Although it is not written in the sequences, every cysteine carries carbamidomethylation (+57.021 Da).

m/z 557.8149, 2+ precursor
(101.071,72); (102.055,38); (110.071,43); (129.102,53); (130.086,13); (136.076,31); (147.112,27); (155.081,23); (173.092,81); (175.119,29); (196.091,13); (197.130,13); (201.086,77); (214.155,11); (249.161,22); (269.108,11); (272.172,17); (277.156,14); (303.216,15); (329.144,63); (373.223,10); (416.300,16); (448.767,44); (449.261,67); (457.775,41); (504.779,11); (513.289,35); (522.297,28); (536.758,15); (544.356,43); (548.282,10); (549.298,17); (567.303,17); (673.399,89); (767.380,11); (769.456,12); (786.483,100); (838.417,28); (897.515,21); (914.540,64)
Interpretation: AEQLEQLRK
Est. probability: 0.99
PTMs: none
Chemical formula: C47H83N15O16
Monoisotopic mass: 1113.6142 Da
Intensity explained: 76%
Residues whose order the peaks leave open: none
Fragment annotation:
101.071,Imm-Q
102.055,Imm-E
129.102,y1-H2O
130.086,y1-NH3
147.112,y1
173.092,a2
201.086,b2
303.216,y2
329.144,b3
416.300,y3
448.767,y7-H2O++
449.261,y7-NH3++
457.775,y7++
513.289,y8-H2O++
522.297,y8++
544.356,y4
549.298,prec-NH3++
673.399,y5
769.456,y6-NH3
786.483,y6
897.515,y7-NH3
914.540,y7

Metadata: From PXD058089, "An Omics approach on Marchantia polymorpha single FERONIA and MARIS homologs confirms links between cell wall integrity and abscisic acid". Sample origin: Marchantia polymorpha. Recorded for this sample: run type: fraction series; material: thallus with rhizoids; pooled conditions: Tak-1, Tak-2, Mpfer-1, Mpmri-1; extract: strong cation exchange fractionation; fraction: SCX fraction 8. The proteins had been digested by trypsin. MS/MS on Q Exactive Plus, fragmentation by HCD.